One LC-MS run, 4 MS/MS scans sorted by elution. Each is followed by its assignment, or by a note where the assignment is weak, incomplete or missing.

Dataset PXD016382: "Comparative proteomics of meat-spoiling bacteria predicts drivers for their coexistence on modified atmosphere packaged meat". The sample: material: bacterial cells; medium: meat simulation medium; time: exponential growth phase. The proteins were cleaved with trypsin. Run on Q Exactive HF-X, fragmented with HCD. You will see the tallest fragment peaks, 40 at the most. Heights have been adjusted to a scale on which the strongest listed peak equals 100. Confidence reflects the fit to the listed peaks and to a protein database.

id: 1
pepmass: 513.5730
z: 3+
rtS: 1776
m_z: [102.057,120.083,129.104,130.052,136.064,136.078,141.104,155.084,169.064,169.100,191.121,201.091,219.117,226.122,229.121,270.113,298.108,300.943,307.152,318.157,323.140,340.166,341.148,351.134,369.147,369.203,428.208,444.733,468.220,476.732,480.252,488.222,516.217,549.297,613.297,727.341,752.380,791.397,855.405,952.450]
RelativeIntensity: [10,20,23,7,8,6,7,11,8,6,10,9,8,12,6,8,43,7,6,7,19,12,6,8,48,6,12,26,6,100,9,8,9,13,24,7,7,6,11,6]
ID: EGE(-18.01)AFAPGANPM(+15.99)HGR [about even, 45%]; alternatively E(-18.01)GEAFAPGANPM(+15.99)HGR [about even, 40%]; alternatively another sequence or form [less likely, 15%]
Positional isomers that this scan does not fully resolve.
Labelled peaks, taking the likeliest candidate: 369.20 (y(3) +HGR), 613.30 (y(5) +PM(+15.99)), 307.15 (y(5)++), 727.34 (y(6) +N), 855.41 (y(8) +GA), 428.21 (y(8)++), 952.45 (y(9) +P), 476.73 (y(9)++), 298.11 (b(3) +EGE(-18.01)), 369.15 (b(4) +A), 516.22 (b(5) +F), 549.30 (y(5)-CH4SO), 791.40 (y(8)-CH4SO), 444.73 (y(9)-CH4SO++), 468.22 (y(9)-NH3++), 169.06 (b(2)-H2O), 351.13 (b(4)-H2O), 102.06 (a(1)), 270.11 (a(3)), 488.22 (a(5)), 141.10 (int(AP-CO)), 155.08 (int(PG)), 169.10 (int(AP)), 191.12 (int(AF-CO)), 219.12 (int(AF)), 226.12 (int(APG)), 340.17 (int(PGAN)), 120.08 (imm F)

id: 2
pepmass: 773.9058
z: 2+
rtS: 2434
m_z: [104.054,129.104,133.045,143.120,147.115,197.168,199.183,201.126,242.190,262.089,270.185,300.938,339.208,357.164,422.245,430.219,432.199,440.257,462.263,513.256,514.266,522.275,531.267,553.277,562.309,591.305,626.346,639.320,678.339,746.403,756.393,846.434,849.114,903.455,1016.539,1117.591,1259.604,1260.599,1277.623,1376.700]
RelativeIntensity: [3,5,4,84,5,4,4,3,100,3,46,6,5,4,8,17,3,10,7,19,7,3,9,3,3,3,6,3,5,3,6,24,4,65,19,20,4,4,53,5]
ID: (+57.02)-IVC(+57.02)TIGPASESVEK [more likely than not, 70%]; alternatively another sequence or form [less likely, 30%]
Labelled peaks: 147.12 (y(1) +K), 462.26 (y(4) +SVE), 591.31 (y(5) +E), 678.34 (y(6) +S), 846.43 (y(8) +PA), 903.46 (y(9) +G), 1016.54 (y(10) +I), 1117.59 (y(11) +T), 1277.62 (y(12) +C(+57.02)), 639.32 (y(12)++), 1376.70 (y(13) +V), 270.19 (b(2) +(+57.02)-IV), 430.22 (b(3) +C(+57.02)), 531.27 (b(4) +T), 129.10 (y(1)-H2O), 1259.60 (y(12)-H2O), 1260.60 (y(12)-NH3), 513.26 (b(4)-H2O), 626.35 (b(5)-H2O), 143.12 (a(1)), 242.19 (a(2)), 262.09 (int(C(+57.02)T)), 339.21 (int(IGPA)), 432.20 (int(C(+57.02)TIG)), 133.05 (imm C(cam))

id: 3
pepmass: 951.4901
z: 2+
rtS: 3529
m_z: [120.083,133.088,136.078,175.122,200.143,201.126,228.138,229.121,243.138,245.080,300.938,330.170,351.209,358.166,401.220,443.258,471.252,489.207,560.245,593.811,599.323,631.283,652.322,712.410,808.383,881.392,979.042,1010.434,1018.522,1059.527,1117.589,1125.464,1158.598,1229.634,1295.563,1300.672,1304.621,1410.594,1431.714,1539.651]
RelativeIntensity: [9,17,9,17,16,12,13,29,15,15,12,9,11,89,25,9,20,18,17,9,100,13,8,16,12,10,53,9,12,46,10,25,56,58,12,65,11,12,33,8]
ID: IDELMAAVD(-18.01)SYIPTPER [about even, 55%]; alternatively IDELMAAVDS(-18.01)YIPTPER [less likely, 35%]
Positional isomers that this scan does not fully resolve.
Labelled peaks, taking the likeliest candidate: 175.12 (y(1) +R), 401.22 (y(3) +PE), 599.32 (y(5) +PT), 712.41 (y(6) +I), 1059.53 (y(9) +D(-18.01)SY), 1158.60 (y(10) +V), 1229.63 (y(11) +A), 1300.67 (y(12) +A), 1431.71 (y(13) +M), 229.12 (b(2) +ID), 358.17 (b(3) +E), 471.25 (b(4) +L), 201.13 (a(2)), 330.17 (a(3)), 443.26 (a(4)), 243.14 (int(EL)), 245.08 (int(DE)), 489.21 (int(DELM)), 136.08 (imm Y)

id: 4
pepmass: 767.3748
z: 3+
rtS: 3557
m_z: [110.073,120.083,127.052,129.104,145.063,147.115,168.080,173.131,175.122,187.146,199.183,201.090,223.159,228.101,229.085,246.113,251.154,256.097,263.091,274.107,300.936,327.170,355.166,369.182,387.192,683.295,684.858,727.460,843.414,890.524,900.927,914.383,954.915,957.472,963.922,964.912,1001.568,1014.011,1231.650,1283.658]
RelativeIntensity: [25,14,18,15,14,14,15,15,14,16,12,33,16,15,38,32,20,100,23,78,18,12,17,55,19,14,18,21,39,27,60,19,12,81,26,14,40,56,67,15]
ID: (+57.02)-DTLLDAMDHPEDYPQLTIR [more likely than not, 65%]; alternatively another sequence or form [less likely, 35%]
Labelled peaks: 175.12 (y(1) +R), 727.46 (y(6)), 890.52 (y(7) +Y), 1231.65 (y(10) +PED), 684.86 (y(11)++ +H), 843.41 (y(14)++ +AMD), 900.93 (y(15)++ +D), 957.47 (y(16)++ +L), 1014.01 (y(17)++ +L), 274.11 (b(2) +(+57.02)-DT), 387.19 (b(3) +L), 256.10 (b(2)-H2O), 369.18 (b(3)-H2O), 145.06 (a(1)), 246.11 (a(2)), 110.07 (imm H)